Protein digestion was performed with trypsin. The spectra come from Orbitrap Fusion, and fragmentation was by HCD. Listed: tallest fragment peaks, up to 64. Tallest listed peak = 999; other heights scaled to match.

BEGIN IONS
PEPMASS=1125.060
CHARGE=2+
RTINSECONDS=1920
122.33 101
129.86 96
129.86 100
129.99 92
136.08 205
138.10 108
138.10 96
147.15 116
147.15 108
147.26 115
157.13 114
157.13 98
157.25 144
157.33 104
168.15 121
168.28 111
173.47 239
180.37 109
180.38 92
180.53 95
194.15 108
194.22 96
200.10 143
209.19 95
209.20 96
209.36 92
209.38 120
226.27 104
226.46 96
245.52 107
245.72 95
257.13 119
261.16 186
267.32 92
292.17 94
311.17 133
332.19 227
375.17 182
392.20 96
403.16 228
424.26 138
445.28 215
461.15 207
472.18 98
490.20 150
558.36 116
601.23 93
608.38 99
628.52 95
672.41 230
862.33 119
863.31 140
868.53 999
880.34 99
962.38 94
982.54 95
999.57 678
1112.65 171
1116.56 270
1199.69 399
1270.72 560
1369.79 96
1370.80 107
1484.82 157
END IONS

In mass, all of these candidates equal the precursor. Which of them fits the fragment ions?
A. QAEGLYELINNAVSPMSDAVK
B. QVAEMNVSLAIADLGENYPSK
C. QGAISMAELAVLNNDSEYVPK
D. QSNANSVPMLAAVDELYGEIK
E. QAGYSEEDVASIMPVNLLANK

Option E. b and y ions that find a matching peak: 1 for A, 0 for B, 1 for C, 0 for D and 15 for E.

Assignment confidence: 0.99
Annotation:
immonium Y: 136.08
b2+: 200.10
b3+: 257.13
y2+: 261.16
internal PVN: 311.17
y3+: 332.19
b4-NH3+: 403.16
internal PVNL: 424.26
y4+: 445.28
internal SEED: 461.15
b5-NH3+: 490.20
y5+: 558.36
internal PVNLLA: 608.38
y6+: 672.41
b8-H2O+: 862.33
b8-NH3+: 863.31
y8+: 868.53
b8+: 880.34
b9-NH3+: 962.38
y9-NH3+: 982.54
y9+: 999.57
y10+: 1112.65
precursor-NH3++: 1116.56
y11+: 1199.69
y12+: 1270.72
y13+: 1369.79
y13+ isotope: 1370.80
y14+: 1484.82